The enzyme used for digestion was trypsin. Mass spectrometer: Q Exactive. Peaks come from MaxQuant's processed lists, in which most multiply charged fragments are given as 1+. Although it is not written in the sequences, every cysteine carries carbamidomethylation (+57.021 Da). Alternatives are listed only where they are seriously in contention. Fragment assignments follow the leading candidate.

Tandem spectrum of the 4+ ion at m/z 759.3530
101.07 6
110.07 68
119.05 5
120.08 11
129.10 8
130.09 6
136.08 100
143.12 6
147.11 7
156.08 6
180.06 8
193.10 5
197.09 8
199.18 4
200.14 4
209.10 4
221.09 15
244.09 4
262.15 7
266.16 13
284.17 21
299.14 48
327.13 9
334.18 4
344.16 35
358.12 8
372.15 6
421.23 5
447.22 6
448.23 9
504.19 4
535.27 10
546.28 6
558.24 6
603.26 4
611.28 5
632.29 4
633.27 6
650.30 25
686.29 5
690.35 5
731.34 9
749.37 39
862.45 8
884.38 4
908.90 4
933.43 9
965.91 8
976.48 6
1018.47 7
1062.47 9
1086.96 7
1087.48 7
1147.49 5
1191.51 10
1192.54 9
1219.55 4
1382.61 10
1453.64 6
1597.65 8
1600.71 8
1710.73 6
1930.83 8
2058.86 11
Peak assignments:
- imm Y, 136.08
- imm H, 110.07
- y6, 749.37
- y5, 650.30
- y2, 284.17
- b2, 221.09
- y2-H2O, 266.16
- imm F, 120.08
- b18, 2058.86
- y4, 535.27
- b12, 1382.61
- y6-H2O, 731.34
- y20-NH3++, 1192.54
- y1-H2O, 129.10
- b17++, 965.91
- b17, 1930.83
- y7, 862.45
- b14, 1600.71
- y1, 147.11
- b19++, 1086.96
- y1-NH3, 130.09
- y8, 976.48
- b13, 1453.64
- imm Q, 101.07
- y5-NH3, 633.27
- y3, 421.23
- a2, 193.10
- internal HA, 209.10
- internal EN, 244.09
- y5-H2O, 632.29
- b3, 334.18
- b8-H2O, 884.38
Leading candidate: YGIENGHMETIHAFTNDQNLVDNHHK (99%)
Mods: none
Formula: C130H192N40O43S
Calculated monoisotopic mass: 3033.3788 Da
Error: +1.4 ppm
Share of listed intensity explained: 63%
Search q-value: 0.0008
Precursor neutral mass: 3033.383 Da
Order not fixed by the main ion series: Y1-G2, E4-H12, T15-D17